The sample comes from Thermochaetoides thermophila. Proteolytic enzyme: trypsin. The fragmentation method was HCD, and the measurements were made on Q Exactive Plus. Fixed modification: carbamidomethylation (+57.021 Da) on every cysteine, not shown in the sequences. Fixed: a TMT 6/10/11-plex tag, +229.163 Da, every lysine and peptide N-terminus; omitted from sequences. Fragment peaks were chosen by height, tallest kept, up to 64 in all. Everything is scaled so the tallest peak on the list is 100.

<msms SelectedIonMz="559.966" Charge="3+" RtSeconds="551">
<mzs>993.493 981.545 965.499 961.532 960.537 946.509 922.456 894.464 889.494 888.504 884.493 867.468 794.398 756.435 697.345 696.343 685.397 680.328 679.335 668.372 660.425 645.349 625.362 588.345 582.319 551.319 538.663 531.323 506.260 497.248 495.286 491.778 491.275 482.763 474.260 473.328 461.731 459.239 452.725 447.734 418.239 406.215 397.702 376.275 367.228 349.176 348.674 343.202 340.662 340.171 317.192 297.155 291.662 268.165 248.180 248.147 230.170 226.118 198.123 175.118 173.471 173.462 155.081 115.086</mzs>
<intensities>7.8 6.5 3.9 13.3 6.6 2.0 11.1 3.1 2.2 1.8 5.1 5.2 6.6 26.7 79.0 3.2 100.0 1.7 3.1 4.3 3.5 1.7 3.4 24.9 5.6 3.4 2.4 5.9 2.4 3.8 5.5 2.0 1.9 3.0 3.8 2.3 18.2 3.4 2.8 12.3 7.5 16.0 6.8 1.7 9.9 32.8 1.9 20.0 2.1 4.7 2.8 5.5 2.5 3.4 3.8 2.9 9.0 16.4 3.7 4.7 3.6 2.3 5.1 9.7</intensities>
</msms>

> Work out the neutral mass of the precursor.
Using (m/z − 1.00728) × 3, the mass is 1676.876 Da.

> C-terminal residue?
Arginine [R].

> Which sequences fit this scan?
HQSDPQAPGLTAAR 99%

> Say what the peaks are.
175.12	y1
317.19	y3
418.24	y4
531.32	y5
588.35	y6
685.40	y7
343.20	y7++
756.44	y8
884.49	y9
981.55	y10
491.28	y10++
367.23	b1
495.29	b2
248.15	b2++
582.32	b3
291.66	b3++
697.35	b4
349.18	b4++
794.40	b5
397.70	b5++
922.46	b6
461.73	b6++
993.49	b7
497.25	b7++
668.37	y7-NH3
867.47	y9-NH3
482.76	y10-NH3++
679.34	b4-H2O
340.17	b4-H2O++
340.66	b4-NH3++
452.73	b6-H2O++
894.46	a6
965.50	a7
155.08	internal PG
198.12	internal PQ-CO
226.12	internal PQ
268.17	internal PGL
297.16	internal PQA
230.17	whole tag
491.78	y10++ iso1

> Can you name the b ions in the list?
b1, b2, b3, b4, b5, b6 and b7.